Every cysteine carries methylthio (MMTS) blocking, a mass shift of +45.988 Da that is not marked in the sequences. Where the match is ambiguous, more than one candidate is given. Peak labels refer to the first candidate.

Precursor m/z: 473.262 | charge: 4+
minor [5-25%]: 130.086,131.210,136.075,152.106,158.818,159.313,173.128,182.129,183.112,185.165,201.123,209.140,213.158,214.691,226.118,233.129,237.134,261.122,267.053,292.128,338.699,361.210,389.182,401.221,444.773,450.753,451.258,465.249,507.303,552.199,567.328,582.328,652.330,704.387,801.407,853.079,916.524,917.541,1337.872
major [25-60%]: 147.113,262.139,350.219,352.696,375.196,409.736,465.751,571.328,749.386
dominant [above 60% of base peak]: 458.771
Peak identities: 147.11 (y1); 262.14 (y2); 361.21 (y3); 652.33 (y5); 749.39 (y6); 375.20 (y6^2); 213.16 (b2); 350.22 (b3); 458.77 (b8^2); 507.30 (b9^2); 571.33 (b10^2); 130.09 (y1-NH3); 185.17 (a2); 209.14 (int VH-CO); 226.12 (int PQ); 233.13 (int PY-CO); 237.13 (int VH); 261.12 (int PY); 292.13 (int YQ); 389.18 (int QPY); 136.08 (imm(Y))
Top candidate: IVHVDRPVPQPYQVDK (high)
Mods: none
Formula: C86H136N24O24
Calculated mass: 1889.0159 Da
Matched intensity: 57%
Backbone bonds with an ion: 9 of 15
Protein match: Titin-like (LOC103505019, A0A1S4E664)
Species: Diaphorina citri
Observed mass: 1889.019 Da
Order not shown by the fragments: I1-V2, V4-V8, Y12-Q13

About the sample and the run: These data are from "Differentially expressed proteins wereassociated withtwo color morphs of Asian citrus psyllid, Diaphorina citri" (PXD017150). The sample was prepared from Diaphorina citri. The digest was prepared with trypsin. Spectrometer: Q Exactive.